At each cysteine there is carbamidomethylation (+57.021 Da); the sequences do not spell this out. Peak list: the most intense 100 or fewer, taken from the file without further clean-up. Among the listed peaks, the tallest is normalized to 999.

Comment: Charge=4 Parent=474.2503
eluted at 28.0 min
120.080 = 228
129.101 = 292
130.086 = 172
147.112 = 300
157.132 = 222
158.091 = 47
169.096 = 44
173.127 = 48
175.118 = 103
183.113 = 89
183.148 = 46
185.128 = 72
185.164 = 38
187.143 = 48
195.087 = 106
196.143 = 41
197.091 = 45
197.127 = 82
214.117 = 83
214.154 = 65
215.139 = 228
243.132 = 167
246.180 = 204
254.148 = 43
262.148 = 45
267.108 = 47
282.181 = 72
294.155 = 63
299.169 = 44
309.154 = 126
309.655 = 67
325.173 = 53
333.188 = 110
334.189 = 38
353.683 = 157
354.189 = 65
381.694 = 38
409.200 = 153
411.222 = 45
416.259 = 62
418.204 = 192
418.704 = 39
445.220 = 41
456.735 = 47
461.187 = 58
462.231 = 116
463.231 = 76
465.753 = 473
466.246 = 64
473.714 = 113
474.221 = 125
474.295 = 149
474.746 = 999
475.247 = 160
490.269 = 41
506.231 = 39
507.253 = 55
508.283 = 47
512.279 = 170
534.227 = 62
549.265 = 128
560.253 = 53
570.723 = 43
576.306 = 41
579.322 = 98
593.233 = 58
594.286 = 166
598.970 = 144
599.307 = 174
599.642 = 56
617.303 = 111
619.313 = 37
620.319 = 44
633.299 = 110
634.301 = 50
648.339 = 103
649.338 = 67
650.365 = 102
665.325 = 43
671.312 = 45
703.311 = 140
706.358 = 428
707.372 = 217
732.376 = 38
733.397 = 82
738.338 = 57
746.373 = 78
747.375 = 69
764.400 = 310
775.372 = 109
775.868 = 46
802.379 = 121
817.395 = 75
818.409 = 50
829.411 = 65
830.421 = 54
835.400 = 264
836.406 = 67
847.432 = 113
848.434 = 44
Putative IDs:
#1 VN[Ammonia-loss]LEGHVLTIEGHHEVK | 0.25
Observed mass: 1892.972 Da
Fragment matches:
y(1)-H2O: 129.101
y(1)-NH3: 130.086
y(1): 147.112
a(2): 169.096
b(2): 197.091
y(2): 246.180
a(3): 282.181
internal GHV: 294.155
y(5) 2+: 325.173
y(6) 2+: 353.683
y(7)-H2O 2+: 409.200
y(7) 2+: 418.204
y(7) 2+ isotope: 418.704
internal EGHH: 461.187
b(14) 3+: 507.253
y(4): 512.279
y(16) 3+: 598.970
y(16) 3+ isotope: 599.307
y(16) 3+ 2nd isotope: 599.642
b(6): 633.299
b(6) isotope: 634.301
y(6): 706.358
y(7)-H2O: 817.395
y(7): 835.400
y(7) isotope: 836.406

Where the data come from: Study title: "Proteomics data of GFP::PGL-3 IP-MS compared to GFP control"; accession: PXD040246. Taxon: Caenorhabditis elegans. Experimental condition: material: embryos; treatment: heat stress (26 °C); extract: GFP-Trap immunoprecipitation. Proteolysis: trypsin. Note that the data were acquired on Orbitrap Exploris 480 with HCD fragmentation.